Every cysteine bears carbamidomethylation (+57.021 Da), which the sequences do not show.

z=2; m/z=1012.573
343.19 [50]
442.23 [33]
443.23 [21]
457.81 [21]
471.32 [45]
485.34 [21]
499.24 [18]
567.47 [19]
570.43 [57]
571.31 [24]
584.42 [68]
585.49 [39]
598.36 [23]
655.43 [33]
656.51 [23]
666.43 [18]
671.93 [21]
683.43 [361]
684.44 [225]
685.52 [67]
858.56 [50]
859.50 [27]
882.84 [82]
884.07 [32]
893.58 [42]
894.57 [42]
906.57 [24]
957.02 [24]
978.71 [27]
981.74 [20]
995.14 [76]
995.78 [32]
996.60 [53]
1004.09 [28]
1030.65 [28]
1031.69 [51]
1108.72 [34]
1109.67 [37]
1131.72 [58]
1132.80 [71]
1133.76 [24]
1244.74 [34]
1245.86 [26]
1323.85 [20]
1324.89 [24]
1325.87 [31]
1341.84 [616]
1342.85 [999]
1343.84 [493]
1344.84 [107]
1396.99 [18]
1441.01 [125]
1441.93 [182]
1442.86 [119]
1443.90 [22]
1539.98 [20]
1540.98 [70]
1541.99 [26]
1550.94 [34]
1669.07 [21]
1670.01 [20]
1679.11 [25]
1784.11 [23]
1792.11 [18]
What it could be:
1. IKDGAVVPITGGEQLAQLSK	0.90
PTMs: none
Formula: C89H154N24O29
Theoretical neutral mass: 2023.1314 Da
Intensity explained: 30%
Bonds covered: 7 of 19
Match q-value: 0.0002
Species: Chlamydomonas reinhardtii
Observed mass: 2023.131 Da
Stretches of unproven order: I1-A5, E13-K20
What each peak is:
343.19 [50] "?"
442.23 [33] "?"
443.23 [21] "?"
457.81 [21] "?"
471.32 [45] "?"
485.34 [21] "b5"
499.24 [18] "?"
567.47 [19] "b6-NH3"
570.43 [57] "?"
571.31 [24] "?"
584.42 [68] "b6"
585.49 [39] "?"
598.36 [23] "?"
655.43 [33] "a7"
656.51 [23] "?"
666.43 [18] "b7-NH3"
671.93 [21] "?"
683.43 [361] "b7"
684.44 [225] "?"
685.52 [67] "?"
858.56 [50] "?"
859.50 [27] "?"
882.84 [82] "?"
884.07 [32] "?"
893.58 [42] "b9"
894.57 [42] "?"
906.57 [24] "?"
957.02 [24] "?"
978.71 [27] "?"
981.74 [20] "?"
995.14 [76] "?"
995.78 [32] "?"
996.60 [53] "?"
1004.09 [28] "?"
1030.65 [28] "y10"
1031.69 [51] "?"
1108.72 [34] "b12"
1109.67 [37] "?"
1131.72 [58] "y11"
1132.80 [71] "?"
1133.76 [24] "?"
1244.74 [34] "y12"
1245.86 [26] "y12 M+1"
1323.85 [20] "y13-H2O"
1324.89 [24] "y13-NH3"
1325.87 [31] "?"
1341.84 [616] "y13"
1342.85 [999] "?"
1343.84 [493] "?"
1344.84 [107] "?"
1396.99 [18] "?"
1441.01 [125] "y14"
1441.93 [182] "?"
1442.86 [119] "?"
1443.90 [22] "?"
1539.98 [20] "y15"
1540.98 [70] "?"
1541.99 [26] "?"
1550.94 [34] "?"
1669.07 [21] "?"
1670.01 [20] "?"
1679.11 [25] "?"
1784.11 [23] "?"
1792.11 [18] "?"

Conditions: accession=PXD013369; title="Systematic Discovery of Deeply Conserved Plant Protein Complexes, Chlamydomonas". The analysed material came from Chlamydomonas reinhardtii. The protease here was trypsin. Fragment tolerance: 0.5 m/z.